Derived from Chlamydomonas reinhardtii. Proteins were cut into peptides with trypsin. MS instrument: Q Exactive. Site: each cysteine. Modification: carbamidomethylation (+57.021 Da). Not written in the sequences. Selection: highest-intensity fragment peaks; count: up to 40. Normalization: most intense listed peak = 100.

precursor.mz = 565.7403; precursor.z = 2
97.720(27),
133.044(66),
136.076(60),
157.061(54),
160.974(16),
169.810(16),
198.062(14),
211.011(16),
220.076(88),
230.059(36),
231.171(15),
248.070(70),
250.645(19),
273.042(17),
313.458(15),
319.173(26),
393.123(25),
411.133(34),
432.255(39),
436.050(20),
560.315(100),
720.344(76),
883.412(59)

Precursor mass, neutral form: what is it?
Neutral mass = 2 × (m/z − 1.00728) = 1129.466 Da.

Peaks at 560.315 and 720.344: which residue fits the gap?
The separation is 160.029, consistent with cysteine (C) with carbamidomethylation at residue mass 160.031.

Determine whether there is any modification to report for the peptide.
No, none.

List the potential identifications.
- CSYCGALSGR: almost certain, 99%

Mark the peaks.
| m/z | ion |
|---|---|
| 133.044 | a1 |
| 136.076 | immonium Y |
| 220.076 | a2 |
| 230.059 | b2-H2O |
| 248.070 | b2 |
| 319.173 | y3 |
| 393.123 | b3-H2O |
| 411.133 | b3 |
| 432.255 | y4 |
| 560.315 | y6 |
| 720.344 | y7 |
| 883.412 | y8 |

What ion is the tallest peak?
m/z 560.315 is labelled y6, which refers to the last 6 residues (GALSGR), charge 1+.

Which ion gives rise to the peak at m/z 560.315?
The ion y6 gives the peak at m/z 560.315; it corresponds to the last 6 residues (GALSGR), charge 1+.

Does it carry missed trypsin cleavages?
There are none.

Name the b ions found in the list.
b2 and b3.